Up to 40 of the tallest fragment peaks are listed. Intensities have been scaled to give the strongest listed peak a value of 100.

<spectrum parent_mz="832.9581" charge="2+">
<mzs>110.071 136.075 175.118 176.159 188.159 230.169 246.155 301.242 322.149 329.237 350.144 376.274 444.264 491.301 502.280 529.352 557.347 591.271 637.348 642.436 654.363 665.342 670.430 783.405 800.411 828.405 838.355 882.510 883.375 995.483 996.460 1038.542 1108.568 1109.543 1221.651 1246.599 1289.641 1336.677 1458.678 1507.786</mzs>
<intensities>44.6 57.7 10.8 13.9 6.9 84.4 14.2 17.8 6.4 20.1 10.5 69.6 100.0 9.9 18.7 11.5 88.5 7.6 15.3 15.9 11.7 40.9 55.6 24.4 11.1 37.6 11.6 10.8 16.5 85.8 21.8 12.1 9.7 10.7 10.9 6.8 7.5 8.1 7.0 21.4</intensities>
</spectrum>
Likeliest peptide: [+229.1629]-VDLIPDEYDK[+229.1629], very strong
Modifications: a TMT 6/10/11-plex tag on the N-terminus and a TMT 6/10/11-plex tag on K10
Chemical formula: C70[13C]8H123N13[15N]2O24
Calculated monoisotopic mass: 1663.9074 Da
Error: -3.5 ppm
Explained intensity: 67%
Cleavages seen: 8 of 9
Precursor neutral mass: 1663.902 Da
Order not shown by the fragments: P5-D6
Peak labels: 136.08 = Y immonium | 230.17 = cleaved tag | 301.24 = a1+ | 329.24 = b1+ | 376.27 = y1+ | 444.26 = b2+ | 491.30 = y2+ | 529.35 = a3+ | 557.35 = b3+ | 642.44 = a4+ | 654.36 = y3+ | 670.43 = b4+ | 783.41 = y4+ | 882.51 = b6+ | 995.48 = y6+ | 1108.57 = y7+ | 1221.65 = y8+ | 1289.64 = b9+ | 1336.68 = y9+

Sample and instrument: Organism(s): Nematostella vectensis. Sample details: material: decellularized mesoglea (extracellular matrix). The enzyme used for digestion was trypsin. Note that the instrument was Q Exactive.